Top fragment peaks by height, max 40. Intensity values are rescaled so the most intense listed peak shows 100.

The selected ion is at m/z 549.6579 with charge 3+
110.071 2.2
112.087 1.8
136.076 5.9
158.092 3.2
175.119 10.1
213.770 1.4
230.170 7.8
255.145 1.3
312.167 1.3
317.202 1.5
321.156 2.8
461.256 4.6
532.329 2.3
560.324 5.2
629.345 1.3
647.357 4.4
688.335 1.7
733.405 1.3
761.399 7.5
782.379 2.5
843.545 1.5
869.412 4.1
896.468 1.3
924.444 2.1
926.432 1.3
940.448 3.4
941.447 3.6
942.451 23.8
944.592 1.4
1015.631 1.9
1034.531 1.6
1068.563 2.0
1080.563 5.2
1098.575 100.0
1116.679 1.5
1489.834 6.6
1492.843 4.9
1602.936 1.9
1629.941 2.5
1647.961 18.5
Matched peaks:
ion	m/z
y(1)	175.119
b(4)	843.545
b(5)	944.592
b(6)	1015.631
b(7)	1116.679
y(1)-NH3	158.092
y(2)-NH3	255.145
y(3)-NH3	312.167
R-NH3 immonium	112.087
whole tag	230.170
Call: [+229.1629]-K[+229.1629]AANTATTTGPR
Conf.: 90%
Close rivals: none
Formula: C64[13C]8H125N19[15N]2O22
Precursor error: +0.1 ppm
Backbone bonds with an ion: 5 of 11
From protein: Centrosomal protein of 170 kDa protein B (CEP170B, Q9Y4F5)
Neutral mass: 1645.952 Da

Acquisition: Derived from Homo sapiens. Experimental condition: material: esophageal biopsy; multiplexed: Barrett's esophagus, paired adjacent normal and non-Barrett's control biopsies. Proteolysis was carried out with trypsin. Acquisition instrument: Q Exactive HF-X. The peak lists were processed by MaxQuant, which moves fragments of known charge to their 1+ m/z.